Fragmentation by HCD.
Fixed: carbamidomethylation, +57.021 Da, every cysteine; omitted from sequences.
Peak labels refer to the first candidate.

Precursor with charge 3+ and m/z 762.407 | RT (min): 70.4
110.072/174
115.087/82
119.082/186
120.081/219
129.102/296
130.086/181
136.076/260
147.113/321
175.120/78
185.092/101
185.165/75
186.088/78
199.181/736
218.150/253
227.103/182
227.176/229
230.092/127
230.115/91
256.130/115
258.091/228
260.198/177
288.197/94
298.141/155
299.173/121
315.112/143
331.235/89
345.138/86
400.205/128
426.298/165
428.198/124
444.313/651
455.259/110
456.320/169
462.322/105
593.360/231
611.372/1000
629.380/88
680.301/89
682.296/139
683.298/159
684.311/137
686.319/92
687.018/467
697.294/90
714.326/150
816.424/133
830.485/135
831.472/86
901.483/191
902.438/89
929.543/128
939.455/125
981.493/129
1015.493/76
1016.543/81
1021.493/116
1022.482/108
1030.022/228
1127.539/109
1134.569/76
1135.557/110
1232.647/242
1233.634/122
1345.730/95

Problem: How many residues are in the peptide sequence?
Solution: 21 residues long.

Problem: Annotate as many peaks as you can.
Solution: y1-H2O+ 129.102, y1-NH3+ 130.086, y1+ 147.113, a2+ 199.181, y2+ 218.150, b2+ 227.176, int(NAL) 299.173, int(PCG) 315.112, y3+ 331.235, int(IPCG) 428.198, y4+ 444.313, y19+++ 687.018, y15++ 816.424, y17++ 901.483, y18++ 981.493, y9+ 1016.543, y19-NH3++ 1021.493, y19++ 1030.022, y11+ 1232.647, y12+ 1345.730

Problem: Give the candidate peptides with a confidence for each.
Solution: IIPCGITNALSEEDKEALIAK - 99%